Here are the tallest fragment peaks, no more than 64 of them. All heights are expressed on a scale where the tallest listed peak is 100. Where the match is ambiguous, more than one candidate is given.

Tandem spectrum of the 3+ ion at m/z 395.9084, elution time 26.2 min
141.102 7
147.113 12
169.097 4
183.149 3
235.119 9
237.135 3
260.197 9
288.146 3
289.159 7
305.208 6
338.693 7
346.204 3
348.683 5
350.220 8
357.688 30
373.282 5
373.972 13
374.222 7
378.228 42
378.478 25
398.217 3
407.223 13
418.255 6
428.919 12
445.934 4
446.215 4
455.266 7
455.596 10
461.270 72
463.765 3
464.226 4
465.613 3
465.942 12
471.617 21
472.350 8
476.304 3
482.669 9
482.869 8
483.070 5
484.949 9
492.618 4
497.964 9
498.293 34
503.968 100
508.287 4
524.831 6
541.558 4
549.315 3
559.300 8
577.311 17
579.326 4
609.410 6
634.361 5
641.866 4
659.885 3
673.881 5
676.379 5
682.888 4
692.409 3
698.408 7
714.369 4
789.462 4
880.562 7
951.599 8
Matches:
1. HPAGTIHVILK: 99%
Modifications: none | Formula: C55H92N16O13 | Precursor error: +0.3 ppm | Backbone bonds with an ion: 9 of 10 | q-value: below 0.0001 | Taxon: Homo sapiens | Stretches of unproven order: G4-T5
Fragment annotation:
357.688: b7++
577.311: b6
407.223: b8++
147.113: y1
260.197: y2
235.119: b2
559.300: b6-H2O
350.220: y10+++
951.599: y9
472.350: y4
289.159: b6++
880.562: y8
609.410: y5
305.208: y5++
524.831: y10++
348.683: b7-H2O++
373.282: y3
464.226: b5
714.369: b7
446.215: b5-H2O
549.315: a6
288.146: b3-H2O
463.765: b9++
398.217: b8-H2O++
476.304: y9++

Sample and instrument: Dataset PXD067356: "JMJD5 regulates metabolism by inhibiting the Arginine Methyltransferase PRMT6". Species in the dataset: Homo sapiens and Mus musculus. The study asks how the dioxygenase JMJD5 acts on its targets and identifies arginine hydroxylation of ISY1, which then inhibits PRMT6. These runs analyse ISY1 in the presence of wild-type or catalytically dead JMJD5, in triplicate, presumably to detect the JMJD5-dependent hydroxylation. Digestion of the proteins employed trypsin. Acquisition details: instrument Orbitrap Fusion Lumos, fragmentation HCD.